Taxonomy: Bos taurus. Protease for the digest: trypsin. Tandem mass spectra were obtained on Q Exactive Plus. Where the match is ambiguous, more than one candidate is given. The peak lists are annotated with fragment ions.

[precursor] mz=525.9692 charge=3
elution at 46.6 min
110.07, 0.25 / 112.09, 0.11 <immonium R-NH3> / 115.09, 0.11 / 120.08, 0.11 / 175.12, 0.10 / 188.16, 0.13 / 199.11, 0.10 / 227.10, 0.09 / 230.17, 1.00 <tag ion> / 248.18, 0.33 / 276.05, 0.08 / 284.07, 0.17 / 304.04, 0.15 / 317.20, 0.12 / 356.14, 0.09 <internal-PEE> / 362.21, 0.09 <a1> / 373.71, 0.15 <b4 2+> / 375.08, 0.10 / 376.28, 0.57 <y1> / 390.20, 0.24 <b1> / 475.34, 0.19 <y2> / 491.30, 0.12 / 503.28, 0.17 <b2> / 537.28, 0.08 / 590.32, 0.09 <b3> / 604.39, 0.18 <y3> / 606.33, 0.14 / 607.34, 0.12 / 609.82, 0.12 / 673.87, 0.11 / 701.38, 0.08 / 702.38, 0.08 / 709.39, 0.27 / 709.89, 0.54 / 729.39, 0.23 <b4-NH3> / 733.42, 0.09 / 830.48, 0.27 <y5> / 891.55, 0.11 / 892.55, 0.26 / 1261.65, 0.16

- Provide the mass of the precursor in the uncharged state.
  1574.886 Da, obtained as 3 × (m/z − 1.00728).

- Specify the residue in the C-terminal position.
  Lysine, K.

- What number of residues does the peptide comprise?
  A total of 9 residues.

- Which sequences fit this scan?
  (tmt)-C(cam)LSRPEEVK(tmt) (secure, 99%)

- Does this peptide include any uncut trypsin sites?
  There are none.

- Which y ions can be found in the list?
  y1, y2, y3 and y5.